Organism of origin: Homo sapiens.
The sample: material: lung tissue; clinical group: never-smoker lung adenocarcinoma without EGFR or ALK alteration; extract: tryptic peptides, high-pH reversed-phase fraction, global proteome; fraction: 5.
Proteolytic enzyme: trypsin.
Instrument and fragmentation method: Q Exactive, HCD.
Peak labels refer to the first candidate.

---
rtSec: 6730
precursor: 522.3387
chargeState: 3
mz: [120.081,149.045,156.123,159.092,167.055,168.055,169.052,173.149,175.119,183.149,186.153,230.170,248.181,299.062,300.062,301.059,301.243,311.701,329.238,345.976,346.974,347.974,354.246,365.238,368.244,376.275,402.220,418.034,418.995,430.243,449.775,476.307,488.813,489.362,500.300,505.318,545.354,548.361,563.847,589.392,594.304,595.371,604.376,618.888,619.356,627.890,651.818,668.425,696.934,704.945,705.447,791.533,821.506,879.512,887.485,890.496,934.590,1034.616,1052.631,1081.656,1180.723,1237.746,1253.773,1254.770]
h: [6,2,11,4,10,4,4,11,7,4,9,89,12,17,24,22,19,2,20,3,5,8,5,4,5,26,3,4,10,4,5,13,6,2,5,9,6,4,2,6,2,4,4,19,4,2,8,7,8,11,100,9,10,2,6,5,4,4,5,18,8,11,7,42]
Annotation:
- 376.28: y1 +K(tmt)
- 505.32: y2 +E
- 619.36: y3 +N
- 488.81: y4(2+) +K(tmt)
- 545.35: y5(2+) +L
- 618.89: y6(2+) +F
- 329.24: b1 +(tmt)-V
- 476.31: b2 +F
- 589.39: b3 +L
- 595.37: b6(2+) +K(tmt)NE
- 301.24: a1
- 120.08: Imm-F
- 230.17: whole tag
Candidate: (tmt)-VFLK(tmt)NEK(tmt)
Match confidence: very high
Chemical formula: C65[13C]12H128N13[15N]3O17
Calculated mass: 1563.9957 Da
Cleavages seen: 6 of 6
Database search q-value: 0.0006
From protein: Inorganic pyrophosphatase (PPA1, Q15181)
Protein positions: 19-25
Residues whose order the peaks leave open: none